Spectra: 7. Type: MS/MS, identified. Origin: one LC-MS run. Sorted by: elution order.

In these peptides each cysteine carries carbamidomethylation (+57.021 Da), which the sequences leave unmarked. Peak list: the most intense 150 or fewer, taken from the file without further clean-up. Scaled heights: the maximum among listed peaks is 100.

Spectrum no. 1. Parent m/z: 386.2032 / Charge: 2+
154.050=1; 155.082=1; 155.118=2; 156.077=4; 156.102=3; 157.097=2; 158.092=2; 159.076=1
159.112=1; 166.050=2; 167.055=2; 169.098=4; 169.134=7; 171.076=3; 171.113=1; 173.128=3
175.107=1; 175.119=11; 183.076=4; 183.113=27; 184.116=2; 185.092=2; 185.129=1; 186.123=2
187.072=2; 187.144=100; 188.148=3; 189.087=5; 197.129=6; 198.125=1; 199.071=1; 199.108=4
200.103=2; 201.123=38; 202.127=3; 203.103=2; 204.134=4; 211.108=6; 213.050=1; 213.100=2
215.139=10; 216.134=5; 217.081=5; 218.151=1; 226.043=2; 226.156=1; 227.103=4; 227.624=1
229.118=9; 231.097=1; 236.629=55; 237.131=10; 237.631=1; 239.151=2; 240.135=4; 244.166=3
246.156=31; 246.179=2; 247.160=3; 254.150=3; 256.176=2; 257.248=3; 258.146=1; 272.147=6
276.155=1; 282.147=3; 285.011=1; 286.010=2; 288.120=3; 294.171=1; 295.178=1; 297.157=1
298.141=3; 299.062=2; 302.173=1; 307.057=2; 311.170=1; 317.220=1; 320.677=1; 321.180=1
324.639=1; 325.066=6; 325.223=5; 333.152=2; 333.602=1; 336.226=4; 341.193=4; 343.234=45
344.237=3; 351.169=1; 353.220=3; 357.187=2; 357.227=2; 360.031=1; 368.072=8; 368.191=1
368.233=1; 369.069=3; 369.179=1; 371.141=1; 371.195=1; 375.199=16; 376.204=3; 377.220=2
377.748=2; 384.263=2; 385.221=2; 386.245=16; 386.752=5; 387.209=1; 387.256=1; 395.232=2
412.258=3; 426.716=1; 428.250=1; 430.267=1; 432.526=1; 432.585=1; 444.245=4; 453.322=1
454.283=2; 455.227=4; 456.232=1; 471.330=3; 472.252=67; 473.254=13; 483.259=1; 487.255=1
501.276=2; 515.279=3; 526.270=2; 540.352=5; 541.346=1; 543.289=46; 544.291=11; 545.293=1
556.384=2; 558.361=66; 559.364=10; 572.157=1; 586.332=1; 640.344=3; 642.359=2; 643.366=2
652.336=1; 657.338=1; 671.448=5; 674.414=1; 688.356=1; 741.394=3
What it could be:
  EVAPEAR - 0.99
Backbone bonds with an ion: 6 of 6
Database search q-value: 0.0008
Measured neutral mass: 770.392 Da
Interpreted peaks:
175.119: y1
246.156: y2
375.199: y3
472.252: y4
236.629: y4^2+
543.289: y5
272.147: y5^2+
642.359: y6
229.118: b2
158.092: y1-17
357.187: y3-18
455.227: y4-17
227.624: y4-18^2+
211.108: b2-18
282.147: b3-18
201.123: a2
298.141: int APE
369.179: int APEA
202.127: a2 isotope
237.131: y4^2+ isotope
237.631: y4^2+ 2nd isotope
247.160: y2 isotope
376.204: y3 isotope
456.232: y4-17 isotope
473.254: y4 isotope
544.291: y5 isotope
545.293: y5 2nd isotope
643.366: y6 isotope
Probably mixed in: TISKPVK/2 at m/z 386.75, with b2 215.139, y2 246.179, b3 302.173, y3 343.234, b4 430.267, y4 471.330, y5 558.361, y6 671.448

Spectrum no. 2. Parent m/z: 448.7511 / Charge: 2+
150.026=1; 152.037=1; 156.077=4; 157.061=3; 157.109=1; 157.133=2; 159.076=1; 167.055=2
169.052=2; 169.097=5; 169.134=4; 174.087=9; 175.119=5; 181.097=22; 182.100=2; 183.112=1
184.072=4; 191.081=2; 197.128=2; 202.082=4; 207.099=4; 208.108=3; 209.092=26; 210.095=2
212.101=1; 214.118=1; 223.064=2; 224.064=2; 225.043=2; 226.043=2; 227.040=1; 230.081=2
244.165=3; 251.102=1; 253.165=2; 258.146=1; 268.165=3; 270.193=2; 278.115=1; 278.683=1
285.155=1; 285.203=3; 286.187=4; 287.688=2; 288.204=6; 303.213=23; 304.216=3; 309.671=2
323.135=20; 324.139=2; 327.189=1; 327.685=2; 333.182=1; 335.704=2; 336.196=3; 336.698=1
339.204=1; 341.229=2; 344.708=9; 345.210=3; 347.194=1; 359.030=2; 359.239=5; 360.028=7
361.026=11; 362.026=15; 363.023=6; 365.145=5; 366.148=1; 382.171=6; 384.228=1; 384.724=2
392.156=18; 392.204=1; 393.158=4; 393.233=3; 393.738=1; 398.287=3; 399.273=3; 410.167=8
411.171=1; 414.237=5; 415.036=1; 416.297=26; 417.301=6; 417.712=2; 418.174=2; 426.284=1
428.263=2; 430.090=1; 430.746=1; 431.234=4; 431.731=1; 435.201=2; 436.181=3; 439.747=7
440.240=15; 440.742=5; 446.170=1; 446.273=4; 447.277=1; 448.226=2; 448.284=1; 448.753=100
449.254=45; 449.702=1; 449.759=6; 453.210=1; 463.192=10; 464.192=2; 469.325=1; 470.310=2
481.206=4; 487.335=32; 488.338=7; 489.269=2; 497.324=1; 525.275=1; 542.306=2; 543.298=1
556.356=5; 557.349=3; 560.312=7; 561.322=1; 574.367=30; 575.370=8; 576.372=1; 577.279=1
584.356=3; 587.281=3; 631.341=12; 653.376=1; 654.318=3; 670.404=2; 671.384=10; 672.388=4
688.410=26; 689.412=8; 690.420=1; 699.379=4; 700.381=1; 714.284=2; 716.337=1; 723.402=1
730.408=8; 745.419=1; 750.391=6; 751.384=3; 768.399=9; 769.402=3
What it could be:
  [Gln->pyro-Glu]-QPNSAIRK - 0.99
Backbone bonds with an ion: 7 of 7
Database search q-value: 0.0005
Measured neutral mass: 895.488 Da
Interpreted peaks:
303.213: y2
416.297: y3
487.335: y4
574.367: y5
287.688: y5^2+
688.410: y6
344.708: y6^2+
393.233: y7^2+
209.092: b2
323.135: b3
410.167: b4
481.206: b5
750.391: b7
285.203: y2-18
286.187: y2-17
398.287: y3-18
399.273: y3-17
469.325: y4-18
470.310: y4-17
556.356: y5-18
278.683: y5-18^2+
670.404: y6-18
671.384: y6-17
335.704: y6-18^2+
336.196: y6-17^2+
384.228: y7-18^2+
384.724: y7-17^2+
191.081: b2-18
392.156: b4-18
463.192: b5-18
181.097: a2
382.171: a4
453.210: a5
439.747: precursor-18^2+
440.240: precursor-17^2+
448.753: precursor^2+
159.076: int SA
174.087: int NS-28
184.072: int NS-18
202.082: int NS
212.101: int PN
270.193: int IR
341.229: int AIR
428.263: int SAIR
182.100: a2 isotope
210.095: b2 isotope
304.216: y2 isotope
324.139: b3 isotope
336.698: y6-17^2+ isotope
345.210: y6^2+ isotope
393.158: b4-18 isotope
393.738: y7^2+ isotope
411.171: b4 isotope
417.301: y3 isotope
440.742: precursor-17^2+ isotope
449.254: precursor^2+ isotope
449.759: precursor^2+ 2nd isotope
464.192: b5-18 isotope
488.338: y4 isotope
575.370: y5 isotope
576.372: y5 2nd isotope
672.388: y6-17 isotope
689.412: y6 isotope
690.420: y6 2nd isotope

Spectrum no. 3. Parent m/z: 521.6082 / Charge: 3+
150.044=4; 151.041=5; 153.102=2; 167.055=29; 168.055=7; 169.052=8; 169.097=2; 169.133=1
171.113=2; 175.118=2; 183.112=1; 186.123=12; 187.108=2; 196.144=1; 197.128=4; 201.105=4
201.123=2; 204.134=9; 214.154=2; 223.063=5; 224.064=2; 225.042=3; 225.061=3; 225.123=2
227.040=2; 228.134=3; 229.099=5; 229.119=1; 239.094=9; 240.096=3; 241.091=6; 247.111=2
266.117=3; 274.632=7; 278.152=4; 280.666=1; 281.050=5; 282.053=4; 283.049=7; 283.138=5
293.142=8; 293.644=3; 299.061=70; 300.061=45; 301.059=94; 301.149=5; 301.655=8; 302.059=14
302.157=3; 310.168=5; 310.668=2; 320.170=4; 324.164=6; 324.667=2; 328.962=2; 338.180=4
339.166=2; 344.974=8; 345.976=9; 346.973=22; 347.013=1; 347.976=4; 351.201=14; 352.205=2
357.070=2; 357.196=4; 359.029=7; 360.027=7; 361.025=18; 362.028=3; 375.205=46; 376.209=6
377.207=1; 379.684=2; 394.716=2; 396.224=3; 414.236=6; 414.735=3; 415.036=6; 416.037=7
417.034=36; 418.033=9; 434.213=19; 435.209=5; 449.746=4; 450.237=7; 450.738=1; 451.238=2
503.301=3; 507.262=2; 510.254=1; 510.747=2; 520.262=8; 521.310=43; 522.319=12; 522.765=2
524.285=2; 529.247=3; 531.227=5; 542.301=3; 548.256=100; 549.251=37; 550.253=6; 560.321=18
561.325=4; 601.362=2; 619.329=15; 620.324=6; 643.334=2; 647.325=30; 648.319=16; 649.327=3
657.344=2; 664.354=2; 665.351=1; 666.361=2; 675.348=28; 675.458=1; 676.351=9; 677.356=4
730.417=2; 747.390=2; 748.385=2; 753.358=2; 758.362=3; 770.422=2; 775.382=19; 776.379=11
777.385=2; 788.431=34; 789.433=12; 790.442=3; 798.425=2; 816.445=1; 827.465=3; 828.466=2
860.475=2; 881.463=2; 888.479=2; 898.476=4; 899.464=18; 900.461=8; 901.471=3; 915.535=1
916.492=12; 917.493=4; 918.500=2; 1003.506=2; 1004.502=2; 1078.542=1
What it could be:
  RYNNVQLDGKPMK - 0.99
Backbone bonds with an ion: 10 of 12
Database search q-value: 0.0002
Measured neutral mass: 1561.803 Da
Interpreted peaks:
278.152: y2
375.205: y3
503.301: y4
560.321: y5
280.666: y5^2+
675.348: y6
338.180: y6^2+
788.431: y7
394.716: y7^2+
916.492: y8
377.207: y10^3+
320.170: b2
434.213: b3
548.256: b4
274.632: b4^2+
647.325: b5
324.164: b5^2+
775.382: b6
643.334: b11^2+
357.196: y3-18
657.344: y6-18
770.422: y7-18
898.476: y8-18
899.464: y8-17
449.746: y8-18^2+
450.237: y8-17^2+
531.227: b4-17
266.117: b4-17^2+
758.362: b6-17
379.684: b6-17^2+
520.262: a4
619.329: a5
747.390: a6
301.149: int DGK
414.236: int LDGK
324.667: b5^2+ isotope
376.209: y3 isotope
450.738: y8-17^2+ isotope
561.325: y5 isotope
676.351: y6 isotope
677.356: y6 2nd isotope
776.379: b6 isotope
777.385: b6 2nd isotope
789.433: y7 isotope
790.442: y7 2nd isotope
900.461: y8-17 isotope
901.471: y8-17 2nd isotope
917.493: y8 isotope
918.500: y8 2nd isotope

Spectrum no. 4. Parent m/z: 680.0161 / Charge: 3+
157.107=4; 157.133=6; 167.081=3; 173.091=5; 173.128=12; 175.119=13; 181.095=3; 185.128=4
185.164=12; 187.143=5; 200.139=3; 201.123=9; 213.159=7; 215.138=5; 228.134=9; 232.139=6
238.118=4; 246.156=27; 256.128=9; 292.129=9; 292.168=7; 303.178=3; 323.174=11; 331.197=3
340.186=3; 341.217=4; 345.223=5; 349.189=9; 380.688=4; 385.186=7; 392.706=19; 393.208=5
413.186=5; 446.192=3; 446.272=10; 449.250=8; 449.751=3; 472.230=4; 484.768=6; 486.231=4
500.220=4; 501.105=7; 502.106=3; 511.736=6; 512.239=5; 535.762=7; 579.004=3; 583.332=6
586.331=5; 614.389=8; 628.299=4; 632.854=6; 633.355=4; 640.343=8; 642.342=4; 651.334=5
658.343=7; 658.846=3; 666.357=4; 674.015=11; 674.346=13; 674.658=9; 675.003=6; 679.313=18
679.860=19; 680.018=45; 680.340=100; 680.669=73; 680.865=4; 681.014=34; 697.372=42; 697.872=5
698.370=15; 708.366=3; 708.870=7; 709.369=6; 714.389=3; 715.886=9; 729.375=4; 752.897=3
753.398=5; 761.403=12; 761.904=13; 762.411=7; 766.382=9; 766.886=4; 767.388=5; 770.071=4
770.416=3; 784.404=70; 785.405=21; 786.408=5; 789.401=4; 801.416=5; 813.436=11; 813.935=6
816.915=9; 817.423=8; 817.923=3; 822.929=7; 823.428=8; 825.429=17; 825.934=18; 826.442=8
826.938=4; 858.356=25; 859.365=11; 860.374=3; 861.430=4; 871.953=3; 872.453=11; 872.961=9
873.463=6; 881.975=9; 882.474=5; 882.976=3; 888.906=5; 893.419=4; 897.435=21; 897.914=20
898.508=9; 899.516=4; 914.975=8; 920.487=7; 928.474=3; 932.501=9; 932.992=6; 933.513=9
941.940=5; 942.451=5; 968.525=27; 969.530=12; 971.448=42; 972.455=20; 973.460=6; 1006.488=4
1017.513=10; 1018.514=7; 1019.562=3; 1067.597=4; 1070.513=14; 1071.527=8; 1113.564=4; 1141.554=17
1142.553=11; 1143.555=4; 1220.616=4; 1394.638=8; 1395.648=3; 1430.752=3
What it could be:
  [Gln->pyro-Glu]-QMGLSDKDIVALSGGHTLGR - 0.99
Backbone bonds with an ion: 14 of 19
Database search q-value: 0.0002
Measured neutral mass: 2037.026 Da
Interpreted peaks:
175.119: y1
232.139: y2
345.223: y3
446.272: y4
583.332: y5
292.168: y5^2+
640.343: y6
697.372: y7
349.189: y7^2+
784.404: y8
392.706: y8^2+
449.250: y9^2+
968.525: y10
484.768: y10^2+
1067.597: y11
813.436: y16^2+
413.186: b4
500.220: b5
858.356: b8
971.448: b9
486.231: b9^2+
1070.513: b10
535.762: b10^2+
1141.554: b11
157.107: y1-18
340.186: y7-18^2+
766.382: y8-18
761.403: y15-17^2+
1113.564: a11
674.015: precursor-18^3+
680.018: precursor^3+
157.133: int AL-28
173.128: int LS-28
185.128: int AL
185.164: int IV-28
187.143: int TL-28
201.123: int LS
213.159: int IV
215.138: int TL
393.208: y8^2+ isotope
449.751: y9^2+ isotope
674.346: precursor-18^3+ isotope
698.370: y7 isotope
761.904: y15-17^2+ isotope
762.411: y15-17^2+ 2nd isotope
767.388: y8-18 isotope
785.405: y8 isotope
786.408: y8 2nd isotope
813.935: y16^2+ isotope
859.365: b8 isotope
860.374: b8 2nd isotope
969.530: y10 isotope
972.455: b9 isotope
973.460: b9 2nd isotope
1142.553: b11 isotope
1143.555: b11 2nd isotope

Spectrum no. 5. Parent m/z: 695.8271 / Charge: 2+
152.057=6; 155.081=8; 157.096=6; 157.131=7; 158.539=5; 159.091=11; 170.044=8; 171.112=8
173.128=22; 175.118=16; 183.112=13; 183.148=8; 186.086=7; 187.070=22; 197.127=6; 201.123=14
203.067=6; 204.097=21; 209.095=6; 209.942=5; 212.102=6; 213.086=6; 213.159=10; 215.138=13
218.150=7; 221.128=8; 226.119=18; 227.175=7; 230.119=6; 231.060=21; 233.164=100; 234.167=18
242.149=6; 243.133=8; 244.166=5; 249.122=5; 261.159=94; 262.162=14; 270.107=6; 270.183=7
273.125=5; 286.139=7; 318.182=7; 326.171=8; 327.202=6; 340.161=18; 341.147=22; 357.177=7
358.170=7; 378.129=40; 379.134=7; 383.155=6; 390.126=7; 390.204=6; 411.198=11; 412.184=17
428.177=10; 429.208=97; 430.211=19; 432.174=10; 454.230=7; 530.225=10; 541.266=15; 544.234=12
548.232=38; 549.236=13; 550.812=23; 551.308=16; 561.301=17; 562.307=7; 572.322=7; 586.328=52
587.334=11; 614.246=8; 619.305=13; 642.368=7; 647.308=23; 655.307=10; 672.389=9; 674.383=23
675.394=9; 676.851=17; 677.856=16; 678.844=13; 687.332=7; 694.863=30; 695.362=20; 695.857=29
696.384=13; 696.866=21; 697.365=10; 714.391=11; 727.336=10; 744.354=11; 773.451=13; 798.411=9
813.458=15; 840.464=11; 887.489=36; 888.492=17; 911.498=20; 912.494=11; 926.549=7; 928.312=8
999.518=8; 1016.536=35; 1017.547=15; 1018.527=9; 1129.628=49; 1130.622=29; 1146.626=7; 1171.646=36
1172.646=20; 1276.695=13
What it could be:
  DDFLGVISDPGANA - 0.99
Backbone bonds with an ion: 7 of 13
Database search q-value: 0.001
Measured neutral mass: 1389.640 Da
Interpreted peaks:
204.097: y2
429.208: y5
544.234: y6
744.354: y8
231.060: b2
378.129: b3
548.232: b5
647.308: b6
186.086: y2-18
187.070: y2-17
412.184: y5-17
614.246: y7-17
530.225: b5-18
203.067: a2
619.305: a6
226.119: int PGA
270.107: int DPG
270.183: int LGV
318.182: int FLG
340.161: int PGAN
341.147: int DPGA
379.134: b3 isotope
430.211: y5 isotope
549.236: b5 isotope

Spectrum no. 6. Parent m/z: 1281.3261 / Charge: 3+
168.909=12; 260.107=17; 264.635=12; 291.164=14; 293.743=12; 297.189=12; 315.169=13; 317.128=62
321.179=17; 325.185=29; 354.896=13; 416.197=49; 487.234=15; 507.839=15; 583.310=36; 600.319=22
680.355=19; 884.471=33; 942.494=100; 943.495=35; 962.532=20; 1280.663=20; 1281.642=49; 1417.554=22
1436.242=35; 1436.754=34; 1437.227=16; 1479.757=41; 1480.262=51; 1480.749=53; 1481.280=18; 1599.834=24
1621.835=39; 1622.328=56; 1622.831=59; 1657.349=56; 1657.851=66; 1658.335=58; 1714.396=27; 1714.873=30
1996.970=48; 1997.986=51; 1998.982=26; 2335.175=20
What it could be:
  GVCVIAGNISPIDVITHVPILCEEAEIPYVYVSSK - 0.90
Backbone bonds with an ion: 10 of 34
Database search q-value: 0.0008
Measured neutral mass: 3840.956 Da
Interpreted peaks:
321.179: y3
583.310: y5
942.494: y8
1996.970: y17
1436.242: y25^2+
1479.757: y26^2+
1621.835: y29^2+
1657.349: y30^2+
317.128: b3
416.197: b4
600.319: b6
884.471: b9
260.107: int VC
943.495: y8 isotope
1436.754: y25^2+ isotope
1480.262: y26^2+ isotope
1622.328: y29^2+ isotope
1622.831: y29^2+ 2nd isotope
1657.851: y30^2+ isotope
1997.986: y17 isotope
1998.982: y17 2nd isotope

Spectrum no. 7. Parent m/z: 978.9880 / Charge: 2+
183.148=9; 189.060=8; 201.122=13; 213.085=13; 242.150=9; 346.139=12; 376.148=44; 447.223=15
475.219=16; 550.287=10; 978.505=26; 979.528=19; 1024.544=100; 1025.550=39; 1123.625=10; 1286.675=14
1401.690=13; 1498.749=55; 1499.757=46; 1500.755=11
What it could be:
  [Gln->pyro-Glu]-QYALPDYVPFLISEYR - 0.90
Backbone bonds with an ion: 6 of 15
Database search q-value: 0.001
Measured neutral mass: 1955.961 Da
Interpreted peaks:
1024.544: y8
1123.625: y9
1286.675: y10
1401.690: y11
1498.749: y12
346.139: b3
201.122: int IS
213.085: int PD
376.148: int PDY
475.219: int PDYV
1025.550: y8 isotope
1499.757: y12 isotope
1500.755: y12 2nd isotope

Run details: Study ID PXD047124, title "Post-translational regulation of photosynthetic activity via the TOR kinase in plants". Sampled organism(s): Nicotiana benthamiana. Sample details: material: leaf. Digestion protease: trypsin. How were the spectra acquired? On Q Exactive, using HCD.